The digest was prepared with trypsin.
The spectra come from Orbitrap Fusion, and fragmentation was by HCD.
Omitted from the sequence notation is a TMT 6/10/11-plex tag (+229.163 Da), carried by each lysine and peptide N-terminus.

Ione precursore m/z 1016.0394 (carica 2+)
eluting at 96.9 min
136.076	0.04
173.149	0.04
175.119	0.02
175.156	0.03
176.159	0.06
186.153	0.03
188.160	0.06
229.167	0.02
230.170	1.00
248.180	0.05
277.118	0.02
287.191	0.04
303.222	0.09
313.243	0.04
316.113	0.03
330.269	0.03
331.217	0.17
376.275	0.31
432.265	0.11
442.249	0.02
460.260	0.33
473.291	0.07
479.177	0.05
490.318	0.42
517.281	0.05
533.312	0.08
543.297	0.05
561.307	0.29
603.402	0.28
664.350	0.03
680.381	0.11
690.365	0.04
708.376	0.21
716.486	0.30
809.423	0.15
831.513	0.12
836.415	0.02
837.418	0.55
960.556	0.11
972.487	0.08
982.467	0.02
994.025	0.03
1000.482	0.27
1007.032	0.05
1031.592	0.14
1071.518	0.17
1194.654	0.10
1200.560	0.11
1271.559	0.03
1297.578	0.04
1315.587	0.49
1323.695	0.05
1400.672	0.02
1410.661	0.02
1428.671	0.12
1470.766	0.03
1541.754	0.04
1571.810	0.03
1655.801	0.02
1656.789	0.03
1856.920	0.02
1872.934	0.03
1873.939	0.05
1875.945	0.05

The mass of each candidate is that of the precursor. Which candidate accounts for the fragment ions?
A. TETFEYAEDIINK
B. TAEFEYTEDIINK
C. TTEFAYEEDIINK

It's A: TETFEYAEDIINK. b and y ions that find a matching peak: 23 for A, 13 for B and 18 for C.

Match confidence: firm, 99%
Peak annotations:
y_1	376.275
y_2	490.318
y_3	603.402
y_4	716.486
y_5	831.513
y_6	960.556
y_7	1031.592
y_8	1194.654
y_9	1323.695
y_10	1470.766
y_11	1571.810
b_1	331.217
b_2	460.260
b_3	561.307
b_4	708.376
b_5	837.418
b_6	1000.482
b_7	1071.518
b_8	1200.560
b_9	1315.587
b_10	1428.671
b_11	1541.754
b_12	1655.801
y_2-NH3	473.291
b_2-H2O	442.249
b_3-H2O	543.297
b_4-H2O	690.365
b_6-H2O	982.467
b_9-H2O	1297.578
b_10-H2O	1410.661
a_1	303.222
a_2	432.265
a_3	533.312
a_4	680.381
a_5	809.423
a_6	972.487
a_10	1400.672
precursor-H2O²⁺	1007.032
int(FE)	277.118
int(AED)	316.113
int(YAED)	479.177
Y immonium	136.076
whole tag	230.170